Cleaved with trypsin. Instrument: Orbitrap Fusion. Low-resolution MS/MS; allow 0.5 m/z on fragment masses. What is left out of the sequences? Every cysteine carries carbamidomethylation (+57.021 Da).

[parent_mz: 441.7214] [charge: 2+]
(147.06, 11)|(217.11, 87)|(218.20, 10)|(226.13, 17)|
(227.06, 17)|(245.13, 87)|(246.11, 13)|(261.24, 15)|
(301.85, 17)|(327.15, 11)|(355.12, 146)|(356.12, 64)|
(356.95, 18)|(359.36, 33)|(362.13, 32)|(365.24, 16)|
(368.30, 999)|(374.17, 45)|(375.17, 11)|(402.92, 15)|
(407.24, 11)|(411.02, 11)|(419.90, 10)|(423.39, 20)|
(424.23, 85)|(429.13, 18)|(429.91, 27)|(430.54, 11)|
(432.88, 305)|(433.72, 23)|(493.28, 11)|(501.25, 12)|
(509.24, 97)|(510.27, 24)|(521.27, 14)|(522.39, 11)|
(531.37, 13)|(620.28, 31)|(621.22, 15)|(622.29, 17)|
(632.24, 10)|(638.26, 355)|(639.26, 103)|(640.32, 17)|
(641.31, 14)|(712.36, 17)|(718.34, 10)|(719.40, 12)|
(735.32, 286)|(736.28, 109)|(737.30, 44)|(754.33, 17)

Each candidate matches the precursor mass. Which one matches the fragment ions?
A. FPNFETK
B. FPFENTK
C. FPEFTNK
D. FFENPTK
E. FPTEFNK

C: FPEFTNK.

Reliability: near certain
Labelled peaks: {"a(2)": 217.11, "b(2)": 245.13, "y(6)-18^2": 359.36, "y(3)": 362.13, "y(6)^2": 368.30, "b(3)": 374.17, "b(3) M+1": 375.17, "parent-18^2": 432.88, "y(4)": 509.24, "y(4) M+1": 510.27, "y(5)-18": 620.28, "y(5)": 638.26, "y(5) M+1": 639.26, "y(6)": 735.32}